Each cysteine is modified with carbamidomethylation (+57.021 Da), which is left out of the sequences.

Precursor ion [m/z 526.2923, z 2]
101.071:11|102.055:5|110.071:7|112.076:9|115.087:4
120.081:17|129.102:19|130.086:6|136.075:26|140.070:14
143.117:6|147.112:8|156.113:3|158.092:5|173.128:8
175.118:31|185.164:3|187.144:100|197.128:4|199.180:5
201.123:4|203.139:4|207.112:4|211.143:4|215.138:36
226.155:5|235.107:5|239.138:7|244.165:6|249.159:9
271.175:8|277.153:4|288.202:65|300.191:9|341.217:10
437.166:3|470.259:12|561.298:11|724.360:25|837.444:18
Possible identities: {"TLLYEVGTR": "99%"}
Modifications: none; Chemical formula: C47H78N12O15; Calculated monoisotopic mass: 1050.5710 Da; Precursor mass error: -0.9 ppm; Share of listed intensity explained: 51%; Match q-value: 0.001
Ions assigned:
- 175.118: y(1) +R
- 561.298: y(5)
- 724.360: y(6) +Y
- 837.444: y(7) +L
- 215.138: b(2) +TL
- 158.092: y(1)-NH3
- 197.128: b(2)-H2O
- 187.144: a(2)
- 249.159: int. LY-CO
- 277.153: int. LY
- 102.055: imm E
- 136.075: imm Y

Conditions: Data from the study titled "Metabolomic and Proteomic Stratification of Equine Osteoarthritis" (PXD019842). Sample source (organism): Equus caballus. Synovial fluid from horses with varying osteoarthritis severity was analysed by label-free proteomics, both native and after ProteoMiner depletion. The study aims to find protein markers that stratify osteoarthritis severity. Experimental condition: material: synovial fluid; extract: ProteoMiner depleted. Peptides were produced with trypsin as the protease. Measurements were performed with Q Exactive as the instrument.